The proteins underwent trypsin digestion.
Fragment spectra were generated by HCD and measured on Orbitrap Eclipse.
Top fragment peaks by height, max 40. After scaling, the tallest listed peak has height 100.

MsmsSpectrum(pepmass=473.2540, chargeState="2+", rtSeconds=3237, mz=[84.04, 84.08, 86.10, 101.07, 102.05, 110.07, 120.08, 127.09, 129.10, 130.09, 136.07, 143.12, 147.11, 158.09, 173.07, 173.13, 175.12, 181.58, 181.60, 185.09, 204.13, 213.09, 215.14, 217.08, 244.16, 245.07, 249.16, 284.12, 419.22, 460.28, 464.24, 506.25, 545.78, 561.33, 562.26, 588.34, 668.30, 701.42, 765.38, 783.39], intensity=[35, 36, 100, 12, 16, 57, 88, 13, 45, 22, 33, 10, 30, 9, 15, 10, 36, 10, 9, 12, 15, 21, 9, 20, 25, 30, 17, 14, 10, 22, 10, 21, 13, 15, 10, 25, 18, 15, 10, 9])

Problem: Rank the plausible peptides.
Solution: DELQTALR - 0.99

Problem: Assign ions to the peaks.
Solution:
84.04 → imm E-H2O
86.10 → imm L/I
101.07 → imm Q
102.05 → imm E
158.09 → y1-NH3
175.12 → y1
217.08 → a2
245.07 → b2
460.28 → y4
464.24 → parent-H2O++
588.34 → y5
701.42 → y6

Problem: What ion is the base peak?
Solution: The signal at m/z 86.10 is annotated imm L/I: the immonium ion of leucine or isoleucine.

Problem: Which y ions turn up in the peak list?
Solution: y1, y4, y5 and y6.

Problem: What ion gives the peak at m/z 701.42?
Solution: Peak m/z 701.42 -> y6: the last 6 residues (LQTALR), charge 1+.